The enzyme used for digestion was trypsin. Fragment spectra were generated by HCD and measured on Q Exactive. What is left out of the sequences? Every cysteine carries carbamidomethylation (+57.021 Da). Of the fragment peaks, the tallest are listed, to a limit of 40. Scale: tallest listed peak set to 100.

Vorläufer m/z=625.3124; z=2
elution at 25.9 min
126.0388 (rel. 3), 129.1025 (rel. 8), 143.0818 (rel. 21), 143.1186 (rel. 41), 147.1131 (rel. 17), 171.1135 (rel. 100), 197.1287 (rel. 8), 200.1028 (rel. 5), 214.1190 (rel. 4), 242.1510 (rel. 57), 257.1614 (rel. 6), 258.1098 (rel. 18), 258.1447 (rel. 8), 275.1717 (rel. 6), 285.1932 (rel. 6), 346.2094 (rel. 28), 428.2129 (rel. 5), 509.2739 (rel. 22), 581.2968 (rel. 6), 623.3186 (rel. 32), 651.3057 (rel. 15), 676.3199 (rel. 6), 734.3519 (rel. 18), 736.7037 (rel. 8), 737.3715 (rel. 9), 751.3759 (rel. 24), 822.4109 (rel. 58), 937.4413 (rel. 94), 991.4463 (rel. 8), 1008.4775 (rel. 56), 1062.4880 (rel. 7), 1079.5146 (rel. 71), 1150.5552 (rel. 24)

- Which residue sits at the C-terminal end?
  K (lysine).

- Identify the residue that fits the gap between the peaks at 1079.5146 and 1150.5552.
  The two peaks differ by 71.0406; this matches alanine (A), residue mass 71.0371.

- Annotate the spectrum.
  y1 = 147.1131; y2 = 275.1717; y3 = 346.2094; y4 = 509.2739; y5 = 623.3186; y6 = 751.3759; y7 = 822.4109; y8 = 937.4413; y9 = 1008.4775; y10 = 1079.5146; y11 = 1150.5552; b2 = 171.1135; b3 = 242.1510; b5 = 428.2129; y1-H2O = 129.1025; y2-H2O = 257.1614; y2-NH3 = 258.1447; y6-NH3 = 734.3519; y9-NH3 = 991.4463; y10-NH3 = 1062.4880; a2 = 143.1186; internal-AA = 143.0818; internal-AQ = 200.1028; internal-AAA = 214.1190; internal-AAD = 258.1098

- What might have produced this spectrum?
  VAAADAQNYAQK
Chance of being right: 0.99
Other possibilities: none

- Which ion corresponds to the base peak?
  m/z 171.1135 is due to b2, that is, the first 2 residues (VA), charge 1+.

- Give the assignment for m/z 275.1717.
  m/z 275.1717 is due to y2, that is, the last 2 residues (QK), charge 1+.

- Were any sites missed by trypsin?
  Count: 0.